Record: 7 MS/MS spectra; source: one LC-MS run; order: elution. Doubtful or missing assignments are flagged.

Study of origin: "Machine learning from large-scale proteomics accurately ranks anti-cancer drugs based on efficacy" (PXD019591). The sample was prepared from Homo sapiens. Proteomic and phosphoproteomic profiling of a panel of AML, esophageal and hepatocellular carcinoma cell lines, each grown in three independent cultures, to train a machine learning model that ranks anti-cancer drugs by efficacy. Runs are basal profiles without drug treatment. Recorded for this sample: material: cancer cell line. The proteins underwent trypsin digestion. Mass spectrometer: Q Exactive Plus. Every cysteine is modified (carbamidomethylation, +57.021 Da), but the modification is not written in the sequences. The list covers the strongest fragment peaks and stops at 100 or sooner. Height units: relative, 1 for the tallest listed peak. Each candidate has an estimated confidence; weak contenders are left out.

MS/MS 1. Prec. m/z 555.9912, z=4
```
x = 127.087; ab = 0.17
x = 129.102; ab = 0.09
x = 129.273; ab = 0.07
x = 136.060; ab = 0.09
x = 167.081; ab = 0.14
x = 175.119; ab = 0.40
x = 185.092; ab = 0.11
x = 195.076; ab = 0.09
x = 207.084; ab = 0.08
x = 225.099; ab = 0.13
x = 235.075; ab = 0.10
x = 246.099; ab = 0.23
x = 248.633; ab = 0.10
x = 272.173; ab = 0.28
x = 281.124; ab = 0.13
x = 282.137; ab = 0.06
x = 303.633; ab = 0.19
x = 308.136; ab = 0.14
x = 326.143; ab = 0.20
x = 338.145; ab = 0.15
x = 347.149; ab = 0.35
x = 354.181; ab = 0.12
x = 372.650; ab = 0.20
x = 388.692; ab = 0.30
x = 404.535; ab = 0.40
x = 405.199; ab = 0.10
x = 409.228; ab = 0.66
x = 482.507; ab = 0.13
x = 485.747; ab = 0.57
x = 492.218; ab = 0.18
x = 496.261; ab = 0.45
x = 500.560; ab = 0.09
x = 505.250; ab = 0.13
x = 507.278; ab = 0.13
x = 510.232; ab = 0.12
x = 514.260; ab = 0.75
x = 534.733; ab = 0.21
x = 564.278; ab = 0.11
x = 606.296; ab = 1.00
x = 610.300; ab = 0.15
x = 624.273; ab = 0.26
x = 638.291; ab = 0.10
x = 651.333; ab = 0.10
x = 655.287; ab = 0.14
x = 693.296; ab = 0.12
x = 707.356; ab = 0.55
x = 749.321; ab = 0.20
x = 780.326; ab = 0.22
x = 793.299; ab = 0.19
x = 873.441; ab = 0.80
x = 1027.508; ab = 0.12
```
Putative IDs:
* HSTPSNSSNPSGPPS[Phospho]PNSPHR (0.99)
Source protein: Serine/threonine-protein kinase MRCK beta (CDC42BPB, Q9Y5S2)
Explained peaks:
167.081	PS-H2O internal
175.119	y1
185.092	PS internal
207.084	b2-H2O
225.099	b2
248.633	y4^2
303.633	b6-H2O^2
308.136	b3-H2O
326.143	b3
347.149	b7-H2O^2
354.181	y6^2
388.692	y7-H3PO4^2
409.228	y3
485.747	y9-H3PO4^2
492.218	b5-H2O
496.261	y4
510.232	b5
514.260	y10-H3PO4^2
534.733	y9^2
606.296	y12-H3PO4^2
610.300	y5
624.273	b6
655.287	y12^2
693.296	b7-H2O
707.356	y6
780.326	b8-H2O
873.441	y8-H3PO4
1027.508	y10-H3PO4

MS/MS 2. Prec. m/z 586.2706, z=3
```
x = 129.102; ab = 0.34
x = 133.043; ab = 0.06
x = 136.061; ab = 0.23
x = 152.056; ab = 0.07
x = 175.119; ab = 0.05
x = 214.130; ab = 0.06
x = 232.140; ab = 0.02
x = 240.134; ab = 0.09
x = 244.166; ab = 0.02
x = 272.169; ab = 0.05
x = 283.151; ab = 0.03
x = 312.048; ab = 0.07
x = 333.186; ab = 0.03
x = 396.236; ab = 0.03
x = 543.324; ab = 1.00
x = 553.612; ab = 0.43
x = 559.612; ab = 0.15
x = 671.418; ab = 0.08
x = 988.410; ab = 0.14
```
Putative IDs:
* RGS[Phospho]LCSGCQKPITGR (0.85)
* RGSLCS[Phospho]GCQKPITGR (0.10)
The site of the modification is ambiguous.
Source protein: Paxillin (PXN, P49023)
Explained peaks under the best match:
133.043	immonium C(cam)
175.119	y1
214.130	b2
232.140	y2
272.169	y5^2
283.151	b3-H3PO4
333.186	y3
396.236	b4-H3PO4
543.324	y5
553.612	prec-H3PO4^3
671.418	y6
988.410	b9-H3PO4

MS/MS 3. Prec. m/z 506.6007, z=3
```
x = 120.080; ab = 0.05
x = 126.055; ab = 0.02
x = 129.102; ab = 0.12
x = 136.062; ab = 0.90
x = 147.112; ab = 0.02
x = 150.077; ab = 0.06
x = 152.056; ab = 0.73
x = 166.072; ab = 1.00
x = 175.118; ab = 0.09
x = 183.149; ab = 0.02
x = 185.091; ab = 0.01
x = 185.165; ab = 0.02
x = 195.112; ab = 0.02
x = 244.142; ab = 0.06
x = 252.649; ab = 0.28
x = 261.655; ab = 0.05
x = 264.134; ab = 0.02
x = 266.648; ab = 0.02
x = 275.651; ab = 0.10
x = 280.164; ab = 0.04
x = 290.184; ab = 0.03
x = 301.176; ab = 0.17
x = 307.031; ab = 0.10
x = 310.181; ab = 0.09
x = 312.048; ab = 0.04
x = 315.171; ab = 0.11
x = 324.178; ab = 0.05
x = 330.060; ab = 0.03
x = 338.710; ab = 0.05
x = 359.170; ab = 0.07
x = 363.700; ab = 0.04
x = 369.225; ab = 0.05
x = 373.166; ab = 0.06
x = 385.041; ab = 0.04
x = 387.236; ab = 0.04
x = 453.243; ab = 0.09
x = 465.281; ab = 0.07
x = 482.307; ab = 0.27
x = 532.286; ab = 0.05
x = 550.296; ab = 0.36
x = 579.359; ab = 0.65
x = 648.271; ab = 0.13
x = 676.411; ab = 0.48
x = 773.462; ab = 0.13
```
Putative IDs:
* KAPS[Phospho]SPPPPPPPLR (0.55)
* KAPSS[Phospho]PPPPPPPLR (0.45)
The site of the modification is ambiguous.
Source protein: Protein Shroom2 (SHROOM2, Q13796)
Explained peaks under the best match:
175.118	y1
275.651	b6-H3PO4^2
280.164	b3-NH3
290.184	y5^2
324.178	b7-H3PO4^2
338.710	y6^2
373.166	b7^2
387.236	y7^2
453.243	b5-H3PO4
465.281	y4-NH3
482.307	y4
550.296	b6-H3PO4
579.359	y5
648.271	b6
676.411	y6
773.462	y7

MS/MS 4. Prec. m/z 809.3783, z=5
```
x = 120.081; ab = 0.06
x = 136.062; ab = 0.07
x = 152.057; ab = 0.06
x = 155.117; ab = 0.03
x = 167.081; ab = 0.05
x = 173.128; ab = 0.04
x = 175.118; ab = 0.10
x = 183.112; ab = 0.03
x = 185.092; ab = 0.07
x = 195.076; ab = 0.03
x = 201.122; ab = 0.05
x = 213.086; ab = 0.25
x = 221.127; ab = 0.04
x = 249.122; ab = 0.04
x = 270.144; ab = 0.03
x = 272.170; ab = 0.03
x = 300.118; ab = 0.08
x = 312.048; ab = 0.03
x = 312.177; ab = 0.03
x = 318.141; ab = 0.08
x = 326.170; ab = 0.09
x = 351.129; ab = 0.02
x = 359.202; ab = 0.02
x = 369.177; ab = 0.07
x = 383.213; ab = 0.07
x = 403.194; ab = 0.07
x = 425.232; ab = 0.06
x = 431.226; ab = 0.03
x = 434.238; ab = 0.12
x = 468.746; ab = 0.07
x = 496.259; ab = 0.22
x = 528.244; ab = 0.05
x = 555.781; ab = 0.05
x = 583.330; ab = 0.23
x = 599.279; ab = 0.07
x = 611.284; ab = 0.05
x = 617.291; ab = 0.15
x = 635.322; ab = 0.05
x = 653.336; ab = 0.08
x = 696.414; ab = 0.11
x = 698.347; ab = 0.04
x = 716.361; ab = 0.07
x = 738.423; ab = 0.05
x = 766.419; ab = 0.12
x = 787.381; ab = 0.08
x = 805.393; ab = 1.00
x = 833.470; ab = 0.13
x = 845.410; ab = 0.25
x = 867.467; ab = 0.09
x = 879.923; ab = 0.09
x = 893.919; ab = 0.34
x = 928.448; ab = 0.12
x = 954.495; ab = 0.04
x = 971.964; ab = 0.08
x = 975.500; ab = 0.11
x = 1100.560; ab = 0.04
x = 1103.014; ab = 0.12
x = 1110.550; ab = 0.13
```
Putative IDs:
* RPPSQSLTSSSLSSPDIFDSPS[Phospho]PEEDKEEHISLAHR (0.90)
Source protein: SH3 domain-containing kinase-binding protein 1 (SH3KBP1, Q96B97)
Explained peaks:
120.081	immonium F
167.081	PS-H2O internal
173.128	SL-CO internal
175.118	y1
183.112	SL-H2O internal
185.092	PS internal
201.122	SL internal
213.086	PD internal
300.118	SPD internal
312.177	y2
326.170	PDI internal
383.213	y3
425.232	b8-H2O^2
434.238	b8^2
468.746	b9-H2O^2
555.781	b11-H2O^2
583.330	y5
635.322	b6-H2O
653.336	b6
696.414	y6
738.423	a7
766.419	b7
805.393	b16-H2O^2
833.470	y7
845.410	y14^2
867.467	b8
879.923	y15-H3PO4^2
928.448	y16-H3PO4^2
954.495	b9
971.964	y17-H3PO4^2
1103.014	y19-H3PO4^2
1110.550	b11-H2O

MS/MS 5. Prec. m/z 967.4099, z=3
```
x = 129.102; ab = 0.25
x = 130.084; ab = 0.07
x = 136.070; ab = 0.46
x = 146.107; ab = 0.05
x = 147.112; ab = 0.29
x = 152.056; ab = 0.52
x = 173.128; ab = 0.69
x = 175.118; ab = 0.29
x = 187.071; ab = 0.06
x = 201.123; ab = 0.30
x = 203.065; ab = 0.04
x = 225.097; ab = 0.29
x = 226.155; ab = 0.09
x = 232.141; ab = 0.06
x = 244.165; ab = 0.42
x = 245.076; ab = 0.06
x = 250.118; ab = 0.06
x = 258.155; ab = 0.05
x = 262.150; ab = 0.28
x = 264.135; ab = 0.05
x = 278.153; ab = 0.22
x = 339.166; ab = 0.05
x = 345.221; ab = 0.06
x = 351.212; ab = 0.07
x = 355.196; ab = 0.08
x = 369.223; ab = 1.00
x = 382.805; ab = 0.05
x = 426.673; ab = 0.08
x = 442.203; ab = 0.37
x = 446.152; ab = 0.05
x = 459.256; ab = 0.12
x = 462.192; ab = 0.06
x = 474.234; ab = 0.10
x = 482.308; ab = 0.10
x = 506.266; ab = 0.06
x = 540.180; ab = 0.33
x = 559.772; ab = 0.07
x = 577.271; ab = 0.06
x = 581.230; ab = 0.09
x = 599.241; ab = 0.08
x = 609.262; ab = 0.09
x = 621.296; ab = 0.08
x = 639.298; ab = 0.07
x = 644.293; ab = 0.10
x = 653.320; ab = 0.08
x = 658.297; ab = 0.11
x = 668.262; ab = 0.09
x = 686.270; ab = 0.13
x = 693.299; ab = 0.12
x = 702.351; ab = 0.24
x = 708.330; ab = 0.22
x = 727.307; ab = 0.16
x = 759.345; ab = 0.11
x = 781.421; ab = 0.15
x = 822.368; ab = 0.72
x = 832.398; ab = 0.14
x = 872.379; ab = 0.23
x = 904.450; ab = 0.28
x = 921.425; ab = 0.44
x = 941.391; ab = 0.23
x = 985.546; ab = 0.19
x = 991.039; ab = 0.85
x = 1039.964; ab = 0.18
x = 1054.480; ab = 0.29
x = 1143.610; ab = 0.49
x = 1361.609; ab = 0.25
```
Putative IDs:
* SHSESASPSALSSS[Phospho]PNNLS[Phospho]PTGWSQPK (0.45)
* SHSESASPSALSS[Phospho]SPNNLS[Phospho]PTGWSQPK (0.15)
* SHSESASPSALSSSPNNLS[Phospho]PT[Phospho]GWSQPK (0.10)
* SHSESASPSALS[Phospho]SSPNNLS[Phospho]PTGWSQPK (0.10)
The site of the modification is ambiguous.
Source protein: RAF proto-oncogene serine/threonine-protein kinase (RAF1, P04049)
Explained peaks under the best match:
129.102	y1-H2O
130.084	y1-NH3
147.112	y1
225.097	b2
226.155	y2-H2O
244.165	y2
355.196	y3-NH3
426.673	b9-H2O^2
459.256	y4
462.192	b10-H2O^2
581.230	b6-H2O
599.241	b6
668.262	b7-H2O
686.270	b7
702.351	y6
941.391	b10
1054.480	b11

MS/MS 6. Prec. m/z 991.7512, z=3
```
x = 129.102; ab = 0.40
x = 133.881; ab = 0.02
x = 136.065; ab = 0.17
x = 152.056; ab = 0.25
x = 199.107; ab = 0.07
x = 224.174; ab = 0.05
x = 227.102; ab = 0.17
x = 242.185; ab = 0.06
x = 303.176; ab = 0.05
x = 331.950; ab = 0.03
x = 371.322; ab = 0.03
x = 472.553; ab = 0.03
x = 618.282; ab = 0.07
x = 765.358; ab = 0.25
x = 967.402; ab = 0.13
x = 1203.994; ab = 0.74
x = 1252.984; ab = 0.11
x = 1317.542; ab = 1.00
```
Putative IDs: unassigned

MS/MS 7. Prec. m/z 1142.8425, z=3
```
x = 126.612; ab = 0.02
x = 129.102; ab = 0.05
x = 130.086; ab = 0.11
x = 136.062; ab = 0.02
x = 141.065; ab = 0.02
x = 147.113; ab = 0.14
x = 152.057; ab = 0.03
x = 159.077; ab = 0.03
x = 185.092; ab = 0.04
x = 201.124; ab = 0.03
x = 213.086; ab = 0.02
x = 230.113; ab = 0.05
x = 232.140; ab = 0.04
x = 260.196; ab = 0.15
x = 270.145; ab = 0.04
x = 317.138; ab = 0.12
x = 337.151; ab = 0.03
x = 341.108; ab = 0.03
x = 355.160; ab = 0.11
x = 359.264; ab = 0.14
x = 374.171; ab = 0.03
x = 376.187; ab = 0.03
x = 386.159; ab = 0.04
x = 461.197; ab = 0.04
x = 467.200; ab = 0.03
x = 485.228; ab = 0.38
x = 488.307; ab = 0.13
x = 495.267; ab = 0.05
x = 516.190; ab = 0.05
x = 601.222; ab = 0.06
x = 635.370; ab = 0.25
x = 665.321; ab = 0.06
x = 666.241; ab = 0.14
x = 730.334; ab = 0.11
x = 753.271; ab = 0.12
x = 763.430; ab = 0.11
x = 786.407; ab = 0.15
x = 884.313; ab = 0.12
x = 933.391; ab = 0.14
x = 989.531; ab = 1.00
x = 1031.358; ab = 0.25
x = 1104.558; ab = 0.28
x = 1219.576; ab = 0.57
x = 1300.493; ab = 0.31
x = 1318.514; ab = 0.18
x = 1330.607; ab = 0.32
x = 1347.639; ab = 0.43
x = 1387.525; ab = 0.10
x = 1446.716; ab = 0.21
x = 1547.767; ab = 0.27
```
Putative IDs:
* RCS[Phospho]VTSMESTVSSGTQTTVQDDPEQFEVIK (0.98)
Source protein: Brefeldin A-inhibited guanine nucleotide-exchange protein 2 (ARFGEF2, Q9Y6D5)
Explained peaks:
129.102	y1-H2O
130.086	y1-NH3
141.065	GT-H2O internal
147.113	y1
159.077	GT internal
185.092	DP-CO internal
201.124	VT internal
213.086	DP internal
230.113	TQ internal
260.196	y2
317.138	b2
337.151	PEQ-H2O internal
355.160	PEQ internal
359.264	y3
376.187	FEV internal
386.159	b3-H3PO4
467.200	b8-H3PO4^2
485.228	b4-H3PO4
488.307	y4
495.267	y8^2
516.190	b8^2
601.222	b10-H2O^2
635.370	y5
665.321	y11-H2O^2
666.241	b5-H2O
730.334	PEQFEV internal
753.271	b6-H2O
763.430	y6
884.313	b7-H2O
933.391	b8-H3PO4
989.531	y8
1031.358	b8
1104.558	y9
1219.576	y10
1300.493	b11-H2O
1318.514	b11
1330.607	y11-NH3
1347.639	y11
1387.525	b12-H2O
1446.716	y12
1547.767	y13